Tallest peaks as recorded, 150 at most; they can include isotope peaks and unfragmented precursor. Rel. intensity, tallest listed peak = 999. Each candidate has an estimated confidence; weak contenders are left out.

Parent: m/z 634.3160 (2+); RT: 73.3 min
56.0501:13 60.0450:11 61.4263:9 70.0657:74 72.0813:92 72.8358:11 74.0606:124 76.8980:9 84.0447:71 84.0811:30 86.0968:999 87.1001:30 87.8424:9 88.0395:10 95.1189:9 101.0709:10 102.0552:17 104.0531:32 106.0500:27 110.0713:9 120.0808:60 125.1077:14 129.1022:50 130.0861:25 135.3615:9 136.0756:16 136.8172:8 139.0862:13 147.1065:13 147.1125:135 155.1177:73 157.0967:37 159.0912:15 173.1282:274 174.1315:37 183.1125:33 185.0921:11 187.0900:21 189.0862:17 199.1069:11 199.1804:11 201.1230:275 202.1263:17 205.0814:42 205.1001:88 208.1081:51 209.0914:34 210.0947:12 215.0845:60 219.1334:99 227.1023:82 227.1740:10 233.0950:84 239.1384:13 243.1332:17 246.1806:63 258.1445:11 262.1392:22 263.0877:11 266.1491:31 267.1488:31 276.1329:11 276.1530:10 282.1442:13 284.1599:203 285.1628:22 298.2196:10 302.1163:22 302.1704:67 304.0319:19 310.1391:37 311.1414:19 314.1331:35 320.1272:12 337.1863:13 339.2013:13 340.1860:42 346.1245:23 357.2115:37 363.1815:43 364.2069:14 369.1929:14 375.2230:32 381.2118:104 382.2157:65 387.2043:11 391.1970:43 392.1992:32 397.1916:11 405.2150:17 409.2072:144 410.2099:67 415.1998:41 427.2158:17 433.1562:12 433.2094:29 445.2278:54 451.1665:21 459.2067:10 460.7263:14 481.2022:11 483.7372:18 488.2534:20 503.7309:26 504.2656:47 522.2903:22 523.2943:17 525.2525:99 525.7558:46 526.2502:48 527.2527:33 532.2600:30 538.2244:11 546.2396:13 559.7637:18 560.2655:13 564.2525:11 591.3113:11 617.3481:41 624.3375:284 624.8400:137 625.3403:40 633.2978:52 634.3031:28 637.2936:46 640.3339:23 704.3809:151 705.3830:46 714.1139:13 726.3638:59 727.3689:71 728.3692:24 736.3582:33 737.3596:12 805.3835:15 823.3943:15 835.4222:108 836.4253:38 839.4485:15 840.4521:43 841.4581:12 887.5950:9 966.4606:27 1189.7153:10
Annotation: imm. S at 60.0450; imm. V at 72.0813; imm. T at 74.0606; imm. E-H2O at 84.0447; imm. K-NH3 at 84.0811; imm. L/I at 86.0968; imm. L/I isotope at 87.1001; imm. E at 102.0552; imm. M at 104.0531; y1-H2O at 129.1022; y1-NH3 at 130.0861; y1 at 147.1125; a2 at 173.1282; a2 isotope at 174.1315; b2-H2O at 183.1125; internal-ST at 189.0862; b2 at 201.1230; b2 isotope at 202.1263; internal-TM-CO at 205.1001; internal-TM-H2O at 215.0845; internal-TM at 233.0950; internal-IE at 243.1332; y2 at 246.1806; internal-MM at 263.0877; b3-H2O at 284.1599; b3-H2O isotope at 285.1628; internal-STM-H2O at 302.1163; b3 at 302.1704; internal-STM at 320.1272; y3-H2O at 357.2115; y3 at 375.2230; a4 at 405.2150; y7-H2O++ at 409.2072; b4-H2O at 415.1998; b4 at 433.2094; internal-STMM at 451.1665; internal-SIEE at 459.2067; y8++ at 483.7372; y4 at 504.2656; y9-H2O++ at 525.2525; y9-H2O++ isotope at 525.7558; b5-H2O at 546.2396; b5 at 564.2525; y5 at 617.3481; y6 at 704.3809; y6 isotope at 705.3830; y7 at 835.4222; y7 isotope at 836.4253; y8 at 966.4606
Leading candidate: LSTMMSIEEVK (confidence 99%)
Calculated mass: 1266.6200 Da
Explained intensity: 57%
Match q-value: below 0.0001
Protein match: Fatty acid synthase subunit beta, fungi type (CNAG_02099, J9VVH4)
Taxon: Cryptococcus neoformans
Neutral mass: 1266.617 Da
Order taken from the database: L1-S2

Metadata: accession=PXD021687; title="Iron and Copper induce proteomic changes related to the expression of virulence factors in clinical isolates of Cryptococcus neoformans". Source organism: Cryptococcus neoformans VNI. Sample conditions: strain: clinical isolate 2807 (VNI); material: cytoplasmic protein extract of yeast cells; medium: minimal medium. The digestion used trypsin. The instrument was Q Exactive HF.